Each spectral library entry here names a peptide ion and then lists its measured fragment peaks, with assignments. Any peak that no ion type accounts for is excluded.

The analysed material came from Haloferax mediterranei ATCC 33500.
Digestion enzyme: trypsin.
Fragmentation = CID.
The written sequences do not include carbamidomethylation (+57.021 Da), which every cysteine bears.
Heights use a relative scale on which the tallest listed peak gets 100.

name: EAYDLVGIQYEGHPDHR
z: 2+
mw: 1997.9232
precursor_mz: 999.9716
ions:
  312.177: 100  # y2
  524.257: 30  # y4
  175.119: 27  # y1
  990.965: 24  # precursor-H2O(2+)
  1308.600: 18  # y11
  691.331: 18  # b6
  346.146: 17  # b3-H2O
  1138.496: 16  # y9
  479.179: 15  # b4
  761.376: 14  # y13(2+) M+1
  704.340: 13  # y12(2+)
  1687.732: 13  # b15
  760.871: 13  # y13(2+)
  70.066: 12  # imm. P
  461.165: 12  # b4-H2O
  592.262: 11  # b5
  991.446: 10  # precursor-NH3(2+)
  748.351: 10  # b7
  569.755: 10  # y9(2+)
  110.070: 10  # imm. H
  673.320: 10  # b6-H2O
  102.056: 9  # a1
  410.180: 9  # y3-NH3
  861.427: 9  # b8
  1010.436: 8  # y8
  1251.562: 8  # y10
  1407.671: 7  # y12
  718.336: 7  # y6
  847.374: 7  # y7
Match confidence: 99%

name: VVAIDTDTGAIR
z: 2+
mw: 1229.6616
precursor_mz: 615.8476
ions:
  199.144: 100  # b2
  270.182: 81  # b3
  848.409: 76  # y8
  1032.528: 69  # y10
  171.149: 68  # a2
  72.080: 48  # imm. V
  961.500: 34  # y9
  516.771: 27  # y10(2+)
  86.094: 21  # imm. L/I
  733.379: 15  # y7
  288.197: 14  # y2
  498.295: 13  # b5
  300.157: 13  # AID internal
  355.268: 12  # a4
  416.260: 10  # y4
  383.265: 8  # b4
  1014.522: 7  # y10-H2O
  606.831: 7  # precursor-H2O(2+)
  481.248: 7  # y9(2+)
Match confidence: 90%

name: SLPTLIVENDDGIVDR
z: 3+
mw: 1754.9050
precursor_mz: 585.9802
ions:
  86.095: 100  # imm. L/I
  173.127: 84  # a2
  389.212: 57  # y3
  201.123: 46  # b2
  425.271: 37  # LPTL internal
  72.080: 33  # imm. V
  559.313: 25  # y5
  290.143: 23  # y2
  778.405: 23  # y14(2+)
  625.392: 18  # b6
  557.252: 15  # y10-H2O(2+)
  70.066: 14  # imm. P
  653.383: 12  # PTLIVE internal
  251.647: 12  # y4(2+)
  566.262: 11  # y10(2+)
  88.038: 10  # imm. D
  399.222: 10  # b4
  512.307: 10  # b5
  789.370: 9  # y7
  102.053: 8  # imm. E
  175.117: 8  # y1
  502.295: 8  # y4
  607.377: 8  # b6-H2O
  474.145: 8  # ENDD internal
  494.295: 8  # b5-H2O
  679.355: 7  # y12(2+)
  769.389: 7  # y14-H2O(2+)
  720.861: 7  # y13-H2O(2+)
Match confidence: 90%